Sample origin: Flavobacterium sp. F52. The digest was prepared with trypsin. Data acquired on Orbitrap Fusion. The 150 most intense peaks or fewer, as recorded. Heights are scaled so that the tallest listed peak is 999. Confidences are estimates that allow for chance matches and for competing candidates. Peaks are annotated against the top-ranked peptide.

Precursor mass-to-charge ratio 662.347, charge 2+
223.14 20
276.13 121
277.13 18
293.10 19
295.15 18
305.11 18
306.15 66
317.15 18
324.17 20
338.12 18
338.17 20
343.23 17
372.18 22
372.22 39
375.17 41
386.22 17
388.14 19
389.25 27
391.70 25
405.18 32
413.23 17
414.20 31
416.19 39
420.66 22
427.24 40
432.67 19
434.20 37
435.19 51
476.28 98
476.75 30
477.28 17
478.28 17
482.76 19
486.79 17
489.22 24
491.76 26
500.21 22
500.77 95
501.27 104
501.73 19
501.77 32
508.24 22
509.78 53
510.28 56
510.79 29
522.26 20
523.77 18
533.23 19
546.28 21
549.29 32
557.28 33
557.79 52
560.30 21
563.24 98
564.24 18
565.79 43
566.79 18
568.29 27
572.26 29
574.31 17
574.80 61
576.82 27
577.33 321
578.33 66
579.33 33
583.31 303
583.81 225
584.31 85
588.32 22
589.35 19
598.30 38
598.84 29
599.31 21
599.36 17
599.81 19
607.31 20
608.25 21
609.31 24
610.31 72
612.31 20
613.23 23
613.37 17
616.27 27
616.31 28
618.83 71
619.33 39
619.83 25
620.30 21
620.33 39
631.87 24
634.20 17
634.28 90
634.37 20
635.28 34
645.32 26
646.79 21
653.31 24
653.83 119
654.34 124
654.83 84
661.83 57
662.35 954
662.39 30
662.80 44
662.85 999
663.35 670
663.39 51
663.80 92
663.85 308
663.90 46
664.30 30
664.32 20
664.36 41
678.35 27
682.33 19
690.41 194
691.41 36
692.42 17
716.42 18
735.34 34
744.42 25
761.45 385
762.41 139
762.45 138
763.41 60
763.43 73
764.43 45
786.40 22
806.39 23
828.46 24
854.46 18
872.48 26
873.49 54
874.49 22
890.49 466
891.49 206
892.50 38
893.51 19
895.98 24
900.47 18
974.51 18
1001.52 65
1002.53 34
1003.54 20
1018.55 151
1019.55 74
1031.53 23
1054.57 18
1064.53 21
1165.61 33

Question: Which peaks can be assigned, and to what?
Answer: y3 at 389.25, y4 at 476.28, y5 at 577.33, y6 at 690.41, y7 at 761.45, y8 at 890.49, y9 at 1018.55, y9++ at 509.78, y10 at 1165.61, y10++ at 583.31, y11++ at 618.83, b3 at 306.15, b4 at 434.20, b5 at 563.24, b6 at 634.28, y3-NH3 at 372.22, y5-NH3 at 560.30, y7-NH3 at 744.42, y8-H2O at 872.48, y9-NH3 at 1001.52, y9-H2O++ at 500.77, y9-NH3++ at 501.27, y10-H2O++ at 574.31, y10-NH3++ at 574.80, y11-NH3++ at 610.31, b4-H2O at 416.19, b6-H2O at 616.27, p-NH3++ at 653.83, p++ at 662.35, int FQ at 276.13, int FQE at 405.18, y9-NH3++ isotope at 501.77, y9++ isotope at 510.28, b5 isotope at 564.24, y5 isotope at 578.33, y5 2nd isotope at 579.33, y10++ isotope at 583.81, y10++ 2nd isotope at 584.31, y11++ isotope at 619.33, b6 isotope at 635.28, p-NH3++ isotope at 654.34, p-NH3++ 2nd isotope at 654.83, p++ isotope at 662.85, p++ 2nd isotope at 663.35, p++ 3rd isotope at 663.85, y6 isotope at 691.41, y6 2nd isotope at 692.42, y7 isotope at 762.45, y8 isotope at 891.49, y8 2nd isotope at 892.50, y8 3rd isotope at 893.51, y9-NH3 isotope at 1002.53, y9-NH3 2nd isotope at 1003.54, y9 isotope at 1019.55

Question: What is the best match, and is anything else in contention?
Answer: SAFQEAITSNKK (prob. 0.99)